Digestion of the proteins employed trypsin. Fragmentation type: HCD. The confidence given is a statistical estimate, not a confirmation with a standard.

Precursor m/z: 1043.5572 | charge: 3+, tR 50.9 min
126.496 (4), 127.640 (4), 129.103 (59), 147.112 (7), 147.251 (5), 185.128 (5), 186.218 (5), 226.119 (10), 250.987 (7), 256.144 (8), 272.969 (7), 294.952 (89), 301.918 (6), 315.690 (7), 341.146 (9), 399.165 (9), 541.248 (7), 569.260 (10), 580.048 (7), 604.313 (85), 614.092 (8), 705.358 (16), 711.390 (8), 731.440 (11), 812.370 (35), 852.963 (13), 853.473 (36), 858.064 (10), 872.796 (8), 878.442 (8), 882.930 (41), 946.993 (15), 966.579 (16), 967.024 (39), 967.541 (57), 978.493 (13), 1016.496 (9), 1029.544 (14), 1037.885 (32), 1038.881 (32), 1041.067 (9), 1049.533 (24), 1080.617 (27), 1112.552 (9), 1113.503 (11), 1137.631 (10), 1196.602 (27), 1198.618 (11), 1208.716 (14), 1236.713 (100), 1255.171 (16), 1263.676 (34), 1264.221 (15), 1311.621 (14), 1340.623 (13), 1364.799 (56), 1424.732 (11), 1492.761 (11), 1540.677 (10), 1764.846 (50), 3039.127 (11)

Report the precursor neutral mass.
(m/z − 1.00728) × 3 = 3127.650 Da.

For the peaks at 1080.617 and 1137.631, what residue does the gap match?
Gap: 57.014 | Match: glycine (G) | Residue mass: 57.021

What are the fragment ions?
y1-H2O 129.103
y1 147.112
b2 185.128
int(PQ) 226.119
int(PQD) 341.146
int(PQDID) 569.260
y5 604.313
y6 705.358
b15 2+ 731.440
b17 2+ 852.963
b9 853.473
y16 2+ 882.930
y17 2+ 946.993
b10 966.579
b19 2+ 967.024
y9 978.493
y19-NH3 2+ 1016.496
prec-NH3 3+ 1037.885
y10 1049.533
b11 1080.617
b12 1137.631
y11 1196.602
a13 1208.716
b13 1236.713
y12 1311.621
b14 1364.799
y13 1424.732
y16 1764.846

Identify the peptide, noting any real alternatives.
IAGGAVRDLLNGVKPQDIDFATTATPTQMK
Match confidence: high, 99%

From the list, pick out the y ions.
y1, y5, y6, y9, y10, y11, y12, y13, y16 and y17.

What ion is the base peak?
m/z 1236.713 is b13: the first 13 residues (IAGGAVRDLLNGV), charge 1+.

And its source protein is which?
CCA tRNA nucleotidyltransferase 1, mitochondrial (TRNT1, Q96Q11), residues 61 to 90.

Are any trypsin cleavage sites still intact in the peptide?
1 left uncut: after R7.